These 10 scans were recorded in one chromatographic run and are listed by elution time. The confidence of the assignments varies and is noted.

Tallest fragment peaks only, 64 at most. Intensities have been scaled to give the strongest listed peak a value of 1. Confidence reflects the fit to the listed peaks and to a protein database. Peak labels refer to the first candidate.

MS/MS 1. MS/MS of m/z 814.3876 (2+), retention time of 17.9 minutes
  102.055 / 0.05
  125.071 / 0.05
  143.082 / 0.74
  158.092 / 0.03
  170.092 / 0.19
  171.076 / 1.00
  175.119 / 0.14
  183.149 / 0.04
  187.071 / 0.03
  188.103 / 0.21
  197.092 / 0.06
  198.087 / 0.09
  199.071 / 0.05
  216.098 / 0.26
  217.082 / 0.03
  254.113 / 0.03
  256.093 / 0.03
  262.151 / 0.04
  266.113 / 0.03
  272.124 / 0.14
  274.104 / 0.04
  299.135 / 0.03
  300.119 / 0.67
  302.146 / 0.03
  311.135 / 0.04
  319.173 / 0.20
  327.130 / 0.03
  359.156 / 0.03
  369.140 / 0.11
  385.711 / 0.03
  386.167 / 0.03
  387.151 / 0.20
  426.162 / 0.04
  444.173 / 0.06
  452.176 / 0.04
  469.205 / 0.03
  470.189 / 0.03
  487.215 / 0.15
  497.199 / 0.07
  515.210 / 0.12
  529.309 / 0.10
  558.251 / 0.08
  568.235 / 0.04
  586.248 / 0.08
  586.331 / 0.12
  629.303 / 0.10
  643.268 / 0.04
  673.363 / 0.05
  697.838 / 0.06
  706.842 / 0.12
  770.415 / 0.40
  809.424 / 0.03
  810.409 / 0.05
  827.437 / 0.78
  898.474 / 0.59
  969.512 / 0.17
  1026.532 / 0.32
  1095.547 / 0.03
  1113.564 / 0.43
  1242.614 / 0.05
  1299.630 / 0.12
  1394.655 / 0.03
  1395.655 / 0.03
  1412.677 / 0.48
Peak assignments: none made
Suggested sequence: not identified
Precursor neutral mass: 1626.761 Da

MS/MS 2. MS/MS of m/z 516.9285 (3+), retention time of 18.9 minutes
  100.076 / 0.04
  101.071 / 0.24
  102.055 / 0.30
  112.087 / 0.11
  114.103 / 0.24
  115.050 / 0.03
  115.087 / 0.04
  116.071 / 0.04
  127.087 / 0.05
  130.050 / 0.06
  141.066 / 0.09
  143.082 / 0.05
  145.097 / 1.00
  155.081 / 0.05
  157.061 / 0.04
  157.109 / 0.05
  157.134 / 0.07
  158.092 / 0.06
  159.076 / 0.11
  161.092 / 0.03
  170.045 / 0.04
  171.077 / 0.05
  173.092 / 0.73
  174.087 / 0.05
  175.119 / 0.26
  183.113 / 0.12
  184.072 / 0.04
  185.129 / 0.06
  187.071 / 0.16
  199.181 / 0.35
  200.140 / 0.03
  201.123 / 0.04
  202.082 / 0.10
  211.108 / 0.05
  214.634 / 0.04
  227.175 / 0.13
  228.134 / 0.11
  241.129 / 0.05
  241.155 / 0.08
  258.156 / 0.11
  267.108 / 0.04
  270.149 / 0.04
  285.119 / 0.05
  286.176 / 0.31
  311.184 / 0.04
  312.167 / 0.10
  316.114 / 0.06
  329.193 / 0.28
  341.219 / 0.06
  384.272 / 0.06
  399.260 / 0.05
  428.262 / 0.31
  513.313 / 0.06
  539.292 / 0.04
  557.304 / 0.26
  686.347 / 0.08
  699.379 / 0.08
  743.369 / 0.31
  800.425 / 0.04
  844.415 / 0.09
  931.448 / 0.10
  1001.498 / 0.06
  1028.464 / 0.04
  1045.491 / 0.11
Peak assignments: none made
Suggested sequence: unknown
Precursor neutral mass: 1547.764 Da

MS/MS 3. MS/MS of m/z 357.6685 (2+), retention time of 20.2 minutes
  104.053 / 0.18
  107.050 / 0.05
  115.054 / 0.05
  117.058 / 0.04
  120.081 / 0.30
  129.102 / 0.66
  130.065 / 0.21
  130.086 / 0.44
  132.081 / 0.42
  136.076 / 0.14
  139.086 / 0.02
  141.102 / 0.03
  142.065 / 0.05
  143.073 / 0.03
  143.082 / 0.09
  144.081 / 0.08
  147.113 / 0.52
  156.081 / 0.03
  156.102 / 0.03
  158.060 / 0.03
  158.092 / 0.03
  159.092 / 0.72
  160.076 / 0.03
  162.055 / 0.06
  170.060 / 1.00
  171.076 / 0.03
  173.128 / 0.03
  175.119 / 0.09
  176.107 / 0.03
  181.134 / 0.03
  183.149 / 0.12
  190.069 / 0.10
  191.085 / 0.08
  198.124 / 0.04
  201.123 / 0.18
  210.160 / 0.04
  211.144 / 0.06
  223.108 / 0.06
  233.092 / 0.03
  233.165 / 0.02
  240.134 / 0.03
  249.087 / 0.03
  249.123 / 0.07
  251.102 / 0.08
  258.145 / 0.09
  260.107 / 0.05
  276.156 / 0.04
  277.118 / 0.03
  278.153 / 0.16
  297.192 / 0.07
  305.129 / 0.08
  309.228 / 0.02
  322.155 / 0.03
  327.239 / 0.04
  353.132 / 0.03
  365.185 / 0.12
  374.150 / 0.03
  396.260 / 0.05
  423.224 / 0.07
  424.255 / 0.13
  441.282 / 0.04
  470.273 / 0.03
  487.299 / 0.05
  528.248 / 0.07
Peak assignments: none made
Suggested sequence: no confident match
Precursor neutral mass: 713.322 Da

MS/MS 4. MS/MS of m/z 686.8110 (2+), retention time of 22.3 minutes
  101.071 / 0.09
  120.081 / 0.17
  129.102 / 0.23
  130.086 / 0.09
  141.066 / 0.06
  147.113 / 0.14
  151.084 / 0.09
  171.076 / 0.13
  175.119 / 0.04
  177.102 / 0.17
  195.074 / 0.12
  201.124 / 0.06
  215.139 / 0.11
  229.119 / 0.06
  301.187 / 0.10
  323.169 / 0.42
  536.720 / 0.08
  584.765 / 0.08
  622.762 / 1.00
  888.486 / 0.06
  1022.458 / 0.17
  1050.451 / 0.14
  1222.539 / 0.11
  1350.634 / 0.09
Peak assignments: none made
Suggested sequence: not identified
Precursor neutral mass: 1371.607 Da

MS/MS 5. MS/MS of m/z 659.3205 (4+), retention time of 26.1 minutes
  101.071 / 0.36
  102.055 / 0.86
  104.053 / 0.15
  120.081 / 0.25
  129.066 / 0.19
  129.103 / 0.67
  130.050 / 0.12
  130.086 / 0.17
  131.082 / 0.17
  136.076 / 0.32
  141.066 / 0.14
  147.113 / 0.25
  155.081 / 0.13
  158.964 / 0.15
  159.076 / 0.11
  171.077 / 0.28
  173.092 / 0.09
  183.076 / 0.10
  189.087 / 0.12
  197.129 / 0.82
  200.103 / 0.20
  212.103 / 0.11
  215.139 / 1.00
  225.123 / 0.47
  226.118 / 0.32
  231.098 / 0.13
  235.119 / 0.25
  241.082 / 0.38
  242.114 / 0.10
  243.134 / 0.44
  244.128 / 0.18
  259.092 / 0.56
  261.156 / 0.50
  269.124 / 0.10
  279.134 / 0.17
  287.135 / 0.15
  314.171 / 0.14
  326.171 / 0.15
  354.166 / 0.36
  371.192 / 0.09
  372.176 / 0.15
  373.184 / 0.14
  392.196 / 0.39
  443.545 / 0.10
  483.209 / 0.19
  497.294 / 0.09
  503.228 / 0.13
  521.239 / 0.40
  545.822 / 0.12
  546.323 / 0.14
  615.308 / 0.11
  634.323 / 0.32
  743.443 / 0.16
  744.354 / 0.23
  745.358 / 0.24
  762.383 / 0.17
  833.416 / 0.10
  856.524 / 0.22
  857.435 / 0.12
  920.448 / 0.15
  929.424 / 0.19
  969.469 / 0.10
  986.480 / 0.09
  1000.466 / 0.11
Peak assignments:
147.113 y1
261.156 y2
131.082 y2^2
392.196 y3
521.239 y4
634.323 y5
762.383 y6
833.416 y7
920.448 y8
243.134 b2
372.176 b3
986.480 b8
129.103 y1-18
130.086 y1-17
244.128 y2-17
503.228 y4-18
745.358 y6-17
373.184 y6-17^2
225.123 b2-18
354.166 b3-18
483.209 b4-18
102.055 a1
215.139 a2
129.066 internal AG
141.066 internal SA-18
155.081 internal AT-18
159.076 internal SA
171.077 internal TS-18
173.092 internal AT
189.087 internal TS
200.103 internal AQ
231.098 internal EE-28
241.082 internal EE-18
259.092 internal EE
269.124 internal SAQ-18
287.135 internal SAQ
371.192 internal QIE
101.071 Q immonium
104.053 M immonium
Suggested sequence: ELEEISERLEEAGGATSAQIEMNK
Certainty: 90%
Modified residues: none | Theoretical neutral mass: 2633.2490 Da | Intensity explained: 70% | Cleavages seen: 11 of 23 | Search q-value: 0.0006 | Precursor neutral mass: 2633.253 Da

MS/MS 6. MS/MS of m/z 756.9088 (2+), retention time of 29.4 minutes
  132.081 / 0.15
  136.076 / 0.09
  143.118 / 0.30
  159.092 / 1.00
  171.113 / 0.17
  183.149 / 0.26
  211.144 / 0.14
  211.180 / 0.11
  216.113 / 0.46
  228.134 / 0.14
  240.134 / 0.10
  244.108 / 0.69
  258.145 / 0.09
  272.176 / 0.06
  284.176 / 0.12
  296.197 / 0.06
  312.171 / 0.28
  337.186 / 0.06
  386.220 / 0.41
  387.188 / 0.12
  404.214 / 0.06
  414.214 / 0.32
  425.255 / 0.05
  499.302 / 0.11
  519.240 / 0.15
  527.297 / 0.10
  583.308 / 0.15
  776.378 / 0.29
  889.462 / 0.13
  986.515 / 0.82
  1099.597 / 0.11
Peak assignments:
404.214 y3
519.240 y4
776.378 y7
889.462 y8
986.515 y9
1099.597 y10
171.113 b2
228.134 b3
414.214 b4
527.297 b5
258.145 y2-18
387.188 y3-17
143.118 a2
386.220 a4
499.302 a5
183.149 internal IP-28
211.144 internal IP
216.113 internal GW-28
244.108 internal GW
583.308 internal PIGSLD
159.092 W immonium
Suggested sequence: GIGWIPIGSLDQEK
Certainty: 99%
Modified residues: none | Theoretical neutral mass: 1511.7984 Da | Intensity explained: 85% | Cleavages seen: 8 of 13 | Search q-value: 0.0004 | From protein: Nebulin (Neb, A0A571BF58) | Residues: 1197-1210 | Protein's organism: Mus musculus | Precursor neutral mass: 1511.803 Da

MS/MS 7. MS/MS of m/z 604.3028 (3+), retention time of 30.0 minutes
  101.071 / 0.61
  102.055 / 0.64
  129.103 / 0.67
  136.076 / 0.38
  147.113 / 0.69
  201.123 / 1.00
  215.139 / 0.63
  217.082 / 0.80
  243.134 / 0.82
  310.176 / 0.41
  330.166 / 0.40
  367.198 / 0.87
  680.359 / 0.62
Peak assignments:
147.113 y1
310.176 y2
367.198 y3
680.359 y6
243.134 b2
330.166 b3
129.103 y1-18
215.139 a2
201.123 internal SL
217.082 internal ES
101.071 Q immonium
102.055 E immonium
136.076 Y immonium
Suggested sequence: LESELC(+57.02)SLQAALEGYK
Certainty: 90%
Modified residues: carbamidomethylation on C6 | Theoretical neutral mass: 1809.8819 Da | Intensity explained: 100% | Cleavages seen: 6 of 15 | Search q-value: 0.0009 | Precursor neutral mass: 1809.887 Da

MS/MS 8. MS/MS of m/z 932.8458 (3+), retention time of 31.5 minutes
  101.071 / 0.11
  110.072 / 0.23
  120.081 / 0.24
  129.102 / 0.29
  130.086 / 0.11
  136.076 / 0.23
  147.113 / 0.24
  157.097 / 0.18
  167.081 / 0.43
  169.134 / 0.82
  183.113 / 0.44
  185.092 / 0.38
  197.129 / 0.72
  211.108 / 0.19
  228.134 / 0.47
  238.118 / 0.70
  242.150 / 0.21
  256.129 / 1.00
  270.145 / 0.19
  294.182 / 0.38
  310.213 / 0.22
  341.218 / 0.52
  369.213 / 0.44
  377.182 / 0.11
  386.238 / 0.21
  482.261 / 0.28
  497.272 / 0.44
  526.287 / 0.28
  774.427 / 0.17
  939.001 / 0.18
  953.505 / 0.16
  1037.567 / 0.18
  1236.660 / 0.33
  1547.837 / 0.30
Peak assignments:
147.113 y1
294.182 y2
482.261 y4
1236.660 y10
1547.837 y13
774.427 y13^2
939.001 y16^2
228.134 b2
129.102 y1-18
130.086 y1-17
211.108 b2-17
238.118 internal PSA-18
256.129 internal PSA
310.213 internal PVL
369.213 internal PSAL
497.272 internal PSALQ
526.287 internal PVLTD
101.071 Q immonium
110.072 H immonium
120.081 F immonium
136.076 Y immonium
Suggested sequence: LNPSALQPVLTDPTLHEVYLISTFK
Certainty: 90%
Modified residues: none | Theoretical neutral mass: 2795.5109 Da | Intensity explained: 60% | Cleavages seen: 7 of 24 | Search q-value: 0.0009 | From protein: Thrombospondin-4 (Thbs4, Q9Z1T2) | Residues: 43-67 | Protein's organism: Mus musculus | Precursor neutral mass: 2795.516 Da

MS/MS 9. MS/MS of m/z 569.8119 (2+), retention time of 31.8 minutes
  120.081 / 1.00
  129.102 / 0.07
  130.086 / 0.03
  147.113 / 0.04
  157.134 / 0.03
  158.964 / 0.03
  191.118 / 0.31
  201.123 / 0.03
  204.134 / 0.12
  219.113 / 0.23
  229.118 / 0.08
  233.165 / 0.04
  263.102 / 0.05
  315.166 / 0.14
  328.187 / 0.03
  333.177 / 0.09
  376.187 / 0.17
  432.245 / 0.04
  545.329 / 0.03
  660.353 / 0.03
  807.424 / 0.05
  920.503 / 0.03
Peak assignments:
147.113 y1
204.134 y2
333.177 y3
432.245 y4
545.329 y5
660.353 y6
807.424 y7
920.503 y8
219.113 b2
129.102 y1-18
130.086 y1-17
315.166 y3-18
191.118 a2
201.123 internal DL-28
229.118 internal DL
263.102 internal FD
328.187 internal DLV
376.187 internal LFD
120.081 F immonium
Suggested sequence: FALFDLVEGK
Certainty: 99%
Modified residues: none | Theoretical neutral mass: 1137.6070 Da | Intensity explained: 96% | Cleavages seen: 8 of 9 | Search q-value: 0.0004 | From protein: Myomesin-1 (Myom1, Q62234) | Residues: 677-686 | Protein's organism: Mus musculus | Precursor neutral mass: 1137.609 Da

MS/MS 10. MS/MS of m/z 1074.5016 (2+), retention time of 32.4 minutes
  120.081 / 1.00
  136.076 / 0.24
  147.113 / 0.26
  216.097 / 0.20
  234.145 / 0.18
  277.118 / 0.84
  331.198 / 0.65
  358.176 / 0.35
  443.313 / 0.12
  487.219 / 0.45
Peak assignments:
147.113 y1
234.145 y2
331.198 y3
358.176 b3
487.219 b4
216.097 internal SQ
277.118 internal FE
120.081 F immonium
136.076 Y immonium
Suggested sequence: (-17.03)-QVFEYSQISQFEQGYPSK
Certainty: 90%
Modified residues: cyclisation to pyroglutamate on the N-terminus | Theoretical neutral mass: 2146.9848 Da | Intensity explained: 97% | Cleavages seen: 5 of 17 | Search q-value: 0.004 | Precursor neutral mass: 2146.989 Da

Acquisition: Source organism: Mus musculus. Recorded for this sample: material: plantaris tendon; genotype: scleraxis mutant; treatment: mechanical overload; time: 7 days overload; extract: 4 M guanidine-HCl soluble fraction. The proteins had been digested by trypsin. What were the spectra measured on? Q Exactive.